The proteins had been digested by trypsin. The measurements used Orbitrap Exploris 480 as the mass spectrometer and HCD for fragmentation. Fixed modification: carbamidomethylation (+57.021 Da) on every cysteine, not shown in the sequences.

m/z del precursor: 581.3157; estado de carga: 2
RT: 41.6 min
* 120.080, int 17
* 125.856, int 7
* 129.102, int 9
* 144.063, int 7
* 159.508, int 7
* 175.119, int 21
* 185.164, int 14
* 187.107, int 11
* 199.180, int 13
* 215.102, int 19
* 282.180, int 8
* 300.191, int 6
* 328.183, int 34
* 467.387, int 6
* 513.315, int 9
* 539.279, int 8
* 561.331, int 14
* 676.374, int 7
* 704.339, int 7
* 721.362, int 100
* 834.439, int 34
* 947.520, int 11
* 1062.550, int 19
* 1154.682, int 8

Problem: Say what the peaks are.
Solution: y1 at 175.12, y5 at 561.33, y6 at 721.36, y7 at 834.44, y8 at 947.52, y9 at 1062.55, b2 at 215.10, b3 at 328.18, y6-NH3 at 704.34, a2 at 187.11, a3 at 300.19

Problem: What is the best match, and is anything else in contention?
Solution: VDLICTTLAR, very high

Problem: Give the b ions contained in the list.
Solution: b2 and b3.